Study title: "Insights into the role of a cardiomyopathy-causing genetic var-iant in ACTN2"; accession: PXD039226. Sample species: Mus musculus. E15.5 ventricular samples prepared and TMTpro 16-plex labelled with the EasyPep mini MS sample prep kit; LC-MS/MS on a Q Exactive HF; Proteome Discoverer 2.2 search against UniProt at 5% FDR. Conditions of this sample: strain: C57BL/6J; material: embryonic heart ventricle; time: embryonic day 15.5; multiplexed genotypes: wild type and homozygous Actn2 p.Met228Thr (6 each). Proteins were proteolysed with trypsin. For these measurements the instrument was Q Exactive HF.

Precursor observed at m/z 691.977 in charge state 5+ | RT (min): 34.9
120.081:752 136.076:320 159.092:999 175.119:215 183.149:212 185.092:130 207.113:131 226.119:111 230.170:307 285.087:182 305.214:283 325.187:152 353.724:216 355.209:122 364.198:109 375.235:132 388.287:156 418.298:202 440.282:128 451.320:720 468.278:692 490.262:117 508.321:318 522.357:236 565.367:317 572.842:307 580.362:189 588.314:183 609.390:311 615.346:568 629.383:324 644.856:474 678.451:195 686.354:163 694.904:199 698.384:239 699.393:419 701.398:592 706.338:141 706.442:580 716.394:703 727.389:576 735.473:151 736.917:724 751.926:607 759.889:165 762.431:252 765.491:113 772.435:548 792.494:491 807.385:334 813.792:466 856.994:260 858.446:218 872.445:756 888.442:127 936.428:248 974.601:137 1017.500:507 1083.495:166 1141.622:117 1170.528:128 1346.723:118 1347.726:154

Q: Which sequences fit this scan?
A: [TMTpro]-YFTWDPTRFPQPLNMLEHLASK[TMTpro]R
Probability: 99%

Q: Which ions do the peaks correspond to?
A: 120.081: imm(F), 136.076: imm(Y), 159.092: imm(W), 175.119: y1, 226.119: int. PQ, 305.214: intact tag, 325.187: int. PLN, 355.209: int. PTR, 440.282: a1, 468.278: b1, 508.321: y6^2+, 572.842: y7^2+, 615.346: b2, 629.383: y8^2+, 686.354: b8^2+, 694.904: y9^2+, 698.384: b3-18, 716.394: b3, 727.389: int. PTRFPQ, 751.926: y10^2+, 759.889: b9^2+, 765.491: y4, 813.792: y18^3+, 856.994: y12^2+, 872.445: b11^2+, 1017.500: b5
Apparently also in the isolation window: [TMTpro]-LFIGGLSFETTDDSLR (3+, m/z 692.37): 375.235: y3, 490.262: y4, 565.367: b2, 678.451: b3, 706.338: y6, 735.473: b4, 792.494: b5, 807.385: y7, 936.428: y8, 1083.495: y9, 1170.528: y10